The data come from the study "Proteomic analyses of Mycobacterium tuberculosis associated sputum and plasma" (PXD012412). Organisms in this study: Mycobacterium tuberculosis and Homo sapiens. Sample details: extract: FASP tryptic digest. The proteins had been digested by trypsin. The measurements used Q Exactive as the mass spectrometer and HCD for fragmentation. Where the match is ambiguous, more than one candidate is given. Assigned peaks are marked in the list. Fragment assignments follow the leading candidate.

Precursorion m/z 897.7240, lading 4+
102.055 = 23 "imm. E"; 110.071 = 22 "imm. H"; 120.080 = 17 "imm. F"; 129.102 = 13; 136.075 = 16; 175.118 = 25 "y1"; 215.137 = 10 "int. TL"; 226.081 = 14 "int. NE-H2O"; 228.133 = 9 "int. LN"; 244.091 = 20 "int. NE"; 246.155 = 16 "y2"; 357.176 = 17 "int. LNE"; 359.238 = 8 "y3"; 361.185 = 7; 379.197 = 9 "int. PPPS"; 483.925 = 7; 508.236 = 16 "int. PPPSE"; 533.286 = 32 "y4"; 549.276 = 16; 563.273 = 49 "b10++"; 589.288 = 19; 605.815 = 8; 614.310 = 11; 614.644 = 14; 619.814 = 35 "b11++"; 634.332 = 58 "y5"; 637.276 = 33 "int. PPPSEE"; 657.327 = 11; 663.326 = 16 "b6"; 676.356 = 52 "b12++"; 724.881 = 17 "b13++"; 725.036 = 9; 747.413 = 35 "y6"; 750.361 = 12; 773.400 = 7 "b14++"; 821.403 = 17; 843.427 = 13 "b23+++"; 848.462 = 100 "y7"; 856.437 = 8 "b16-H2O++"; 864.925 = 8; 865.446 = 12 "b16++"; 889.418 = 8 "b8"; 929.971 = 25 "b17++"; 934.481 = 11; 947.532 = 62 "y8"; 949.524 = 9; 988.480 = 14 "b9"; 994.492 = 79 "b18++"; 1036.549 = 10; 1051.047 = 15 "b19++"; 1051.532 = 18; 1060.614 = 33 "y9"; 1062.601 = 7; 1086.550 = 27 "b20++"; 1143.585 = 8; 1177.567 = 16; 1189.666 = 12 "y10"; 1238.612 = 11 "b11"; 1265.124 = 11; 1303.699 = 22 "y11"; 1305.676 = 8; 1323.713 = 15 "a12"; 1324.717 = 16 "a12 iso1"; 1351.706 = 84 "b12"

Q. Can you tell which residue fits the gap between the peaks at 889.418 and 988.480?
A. The gap comes to 99.062. The residue that fits is valine (V), residue mass 99.068.

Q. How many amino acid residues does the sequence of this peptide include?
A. It has 32 residues.

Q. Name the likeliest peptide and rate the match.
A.
  SGNTFRPEVHLLPPPSEELALNELVTLTC(pam)LAR | probable

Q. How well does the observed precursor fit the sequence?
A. A theoretical m/z of 897.7277 puts the error at -4.1 ppm.

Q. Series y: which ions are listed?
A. y1, y2, y3, y4, y5, y6, y7, y8, y9, y10 and y11.